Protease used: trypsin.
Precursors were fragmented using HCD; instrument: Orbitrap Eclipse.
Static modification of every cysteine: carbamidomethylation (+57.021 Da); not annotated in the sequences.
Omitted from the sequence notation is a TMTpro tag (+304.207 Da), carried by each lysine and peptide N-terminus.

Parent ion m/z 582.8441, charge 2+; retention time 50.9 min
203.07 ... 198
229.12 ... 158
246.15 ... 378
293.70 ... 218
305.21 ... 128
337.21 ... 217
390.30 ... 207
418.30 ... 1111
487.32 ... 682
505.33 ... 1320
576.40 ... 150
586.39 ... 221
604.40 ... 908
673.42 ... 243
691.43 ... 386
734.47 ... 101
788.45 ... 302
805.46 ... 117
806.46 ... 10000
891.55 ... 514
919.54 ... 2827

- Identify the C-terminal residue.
  N, asparagine.

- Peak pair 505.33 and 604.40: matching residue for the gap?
  gap=99.07; residue=valine (V); residue mass=99.07

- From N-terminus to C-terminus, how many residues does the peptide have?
  Number of residues: 8.

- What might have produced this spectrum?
  ISVSDLIN (prob. 99%)

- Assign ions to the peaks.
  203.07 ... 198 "internal SD"
229.12 ... 158 "y2-NH3"
246.15 ... 378 "y2"
293.70 ... 218 "?"
305.21 ... 128 "tag ion"
337.21 ... 217 "?"
390.30 ... 207 "a1"
418.30 ... 1111 "b1"
487.32 ... 682 "b2-H2O"
505.33 ... 1320 "b2"
576.40 ... 150 "a3"
586.39 ... 221 "b3-H2O"
604.40 ... 908 "b3"
673.42 ... 243 "b4-H2O"
691.43 ... 386 "b4"
734.47 ... 101 "?"
788.45 ... 302 "b5-H2O"
805.46 ... 117 "?"
806.46 ... 10000 "b5"
891.55 ... 514 "a6"
919.54 ... 2827 "b6"

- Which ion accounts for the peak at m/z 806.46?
  The m/z 806.46 peak is b5, meaning the first 5 residues (ISVSD), charge 1+.

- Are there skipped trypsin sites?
  None.